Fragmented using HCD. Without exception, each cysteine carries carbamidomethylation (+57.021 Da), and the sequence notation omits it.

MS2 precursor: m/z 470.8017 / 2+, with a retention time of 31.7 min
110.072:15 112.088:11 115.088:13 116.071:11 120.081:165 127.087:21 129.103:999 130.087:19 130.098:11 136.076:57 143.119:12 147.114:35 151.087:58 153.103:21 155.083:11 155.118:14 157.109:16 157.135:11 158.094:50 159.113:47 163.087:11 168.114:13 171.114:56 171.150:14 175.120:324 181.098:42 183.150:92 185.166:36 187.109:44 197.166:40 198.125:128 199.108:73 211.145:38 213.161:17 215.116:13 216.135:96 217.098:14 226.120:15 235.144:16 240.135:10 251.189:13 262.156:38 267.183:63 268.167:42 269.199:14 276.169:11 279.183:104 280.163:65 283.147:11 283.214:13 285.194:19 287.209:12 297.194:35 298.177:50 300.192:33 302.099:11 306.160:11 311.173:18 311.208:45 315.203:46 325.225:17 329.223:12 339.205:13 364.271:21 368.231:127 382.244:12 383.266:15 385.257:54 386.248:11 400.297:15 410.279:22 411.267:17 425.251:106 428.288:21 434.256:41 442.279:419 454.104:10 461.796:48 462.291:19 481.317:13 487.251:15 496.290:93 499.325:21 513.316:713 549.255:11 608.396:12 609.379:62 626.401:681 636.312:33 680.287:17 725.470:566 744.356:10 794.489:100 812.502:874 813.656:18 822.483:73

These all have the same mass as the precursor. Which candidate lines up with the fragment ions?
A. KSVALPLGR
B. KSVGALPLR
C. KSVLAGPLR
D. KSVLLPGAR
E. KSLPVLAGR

C: KSVLAGPLR.

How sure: 0.99
Peaks accounted for:
112.088 imm. R-17
127.087 GP-28 internal
155.083 GP internal
157.109 y1-18
158.094 y1-17
159.113 SV-28 internal
175.120 y1
183.150 PL-28 internal
185.166 VL-28 internal
187.109 SV internal
198.125 b2-18
199.108 b2-17
211.145 PL internal
213.161 VL internal
216.135 b2
226.120 AGP internal
268.167 GPL internal
287.209 a3
297.194 b3-18
298.177 b3-17
300.192 SVL internal
315.203 b3
339.205 LAGP internal
368.231 y3-17
385.257 y3
410.279 b4-18
425.251 y4-17
428.288 b4
442.279 y4
461.796 parent-18^2
462.291 parent-17^2
481.317 b5-18
496.290 y5-17
499.325 b5
513.316 y5
609.379 y6-17
626.401 y6
725.470 y7
794.489 y8-18
812.502 y8